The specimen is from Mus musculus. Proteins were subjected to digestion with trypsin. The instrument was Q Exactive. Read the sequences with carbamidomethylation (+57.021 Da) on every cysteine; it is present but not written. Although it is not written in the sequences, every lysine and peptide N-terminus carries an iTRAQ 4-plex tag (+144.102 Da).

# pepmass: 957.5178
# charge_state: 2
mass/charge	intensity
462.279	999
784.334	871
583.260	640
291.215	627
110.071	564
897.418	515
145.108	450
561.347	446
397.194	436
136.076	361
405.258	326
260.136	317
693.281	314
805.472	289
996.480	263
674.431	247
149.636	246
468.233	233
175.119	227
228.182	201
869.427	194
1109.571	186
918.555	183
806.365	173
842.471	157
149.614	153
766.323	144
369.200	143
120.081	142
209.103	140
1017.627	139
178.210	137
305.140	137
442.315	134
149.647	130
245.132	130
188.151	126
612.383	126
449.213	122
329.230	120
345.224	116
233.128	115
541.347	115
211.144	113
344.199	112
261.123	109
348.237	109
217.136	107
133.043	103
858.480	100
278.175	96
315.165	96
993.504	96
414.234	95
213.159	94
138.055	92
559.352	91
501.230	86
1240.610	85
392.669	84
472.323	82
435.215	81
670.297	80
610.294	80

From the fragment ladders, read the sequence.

The precursor's neutral mass is 1913.021 Da, given m/z 957.5178 and charge 2+.

y series read C-terminus first; origin at water plus a proton (19.018):
y1 291.215: +272.197 = K(+144.10)
y2 405.258: +114.043 = N
y3 462.279: +57.021 = G
y4 561.347: +99.068 = V
y5 674.431: +113.084 = L/I
y6 805.472: +131.041 = M
y7 918.555: +113.083 = L/I
y8 1017.627: +99.072 = V
Between the last y ion and the whole peptide (MH+): 896.40 = a stretch of undetermined residues

Beginning at a proton (1.007), read the b ions from the N-terminus:
b1 260.136: +259.129 = D with the terminal +144.10
b2 397.194: +137.058 = H
b3 468.233: +71.039 = A
b4 583.260: +115.027 = D
b5 670.297: +87.037 = S
b6 784.334: +114.037 = N
b7 897.418: +113.084 = L/I
b8 996.480: +99.062 = V
b9 1109.571: +113.091 = L/I
b10 1240.610: +131.039 = M

The peptide DHADSNIVIMLVGNK is the match, with a theoretical mass of 1913.028 Da. The mass differences alone cannot distinguish L from I.

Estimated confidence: very high, 99%
Interpreted peaks: 291.215 = y1 | 405.258 = y2 | 462.279 = y3 | 561.347 = y4 | 674.431 = y5 | 805.472 = y6 | 918.555 = y7 | 1017.627 = y8 | 260.136 = b1 | 397.194 = b2 | 468.233 = b3 | 583.260 = b4 | 670.297 = b5 | 784.334 = b6 | 897.418 = b7 | 449.213 = b7 2+ | 996.480 = b8 | 1109.571 = b9 | 1240.610 = b10 | 766.323 = b6-H2O | 369.200 = a2 | 869.427 = a7 | 209.103 = int(HA) | 213.159 = int(IV) | 217.136 = int(IM-CO) | 245.132 = int(IM) | 315.165 = int(SNI) | 344.199 = int(VIM) | 414.234 = int(SNIV) | 110.071 = immonium H | 145.108 = tag ion